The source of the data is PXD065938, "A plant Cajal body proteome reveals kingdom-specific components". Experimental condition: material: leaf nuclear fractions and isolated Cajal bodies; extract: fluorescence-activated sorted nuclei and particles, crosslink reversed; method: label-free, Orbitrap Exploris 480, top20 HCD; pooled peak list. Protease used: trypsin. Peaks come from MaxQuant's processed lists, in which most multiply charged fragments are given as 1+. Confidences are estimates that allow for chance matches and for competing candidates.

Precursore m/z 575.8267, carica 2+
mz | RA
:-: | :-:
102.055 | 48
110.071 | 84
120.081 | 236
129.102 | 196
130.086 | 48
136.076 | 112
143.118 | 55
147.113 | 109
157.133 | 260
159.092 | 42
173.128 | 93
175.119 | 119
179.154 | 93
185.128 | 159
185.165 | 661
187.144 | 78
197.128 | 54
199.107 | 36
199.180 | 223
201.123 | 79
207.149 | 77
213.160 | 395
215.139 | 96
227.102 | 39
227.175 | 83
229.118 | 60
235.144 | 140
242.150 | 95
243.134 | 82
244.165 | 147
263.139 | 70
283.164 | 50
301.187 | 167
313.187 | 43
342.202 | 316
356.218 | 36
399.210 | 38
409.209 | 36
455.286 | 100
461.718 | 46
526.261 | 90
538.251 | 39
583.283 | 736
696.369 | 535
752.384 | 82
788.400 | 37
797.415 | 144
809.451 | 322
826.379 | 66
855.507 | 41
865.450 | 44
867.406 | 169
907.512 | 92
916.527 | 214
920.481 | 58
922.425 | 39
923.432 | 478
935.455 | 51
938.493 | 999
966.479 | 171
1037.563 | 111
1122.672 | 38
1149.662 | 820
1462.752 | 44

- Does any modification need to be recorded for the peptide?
  The answer is no.

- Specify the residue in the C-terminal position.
  The residue is arginine (R).

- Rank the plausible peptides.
  LVELLGSTYR - 99%

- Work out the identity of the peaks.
  - 938.49: y8
- 583.28: y5
- 185.17: a2
- 696.37: y6
- 213.16: b2
- 809.45: y7
- 342.20: b3
- 199.18: LL-CO internal
- 175.12: y1
- 136.08: Imm-Y
- 1037.56: y9
- 455.29: b4
- 215.14: EL-CO internal
- 526.26: y4
- 227.18: LL internal
- 243.13: EL internal
- 201.12: VE-CO internal
- 229.12: VE internal
- 920.48: y8-H2O
- 102.06: Imm-E
- 356.22: ELL internal

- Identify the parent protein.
  RNA cytidine acetyltransferase (LOC104248816, A0A1U7YH55, Nicotiana sylvestris), residues 772 to 781; number of other genes with the same peptide: 2.

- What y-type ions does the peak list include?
  y1, y4, y5, y6, y7, y8 and y9.

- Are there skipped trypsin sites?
  Count: 0.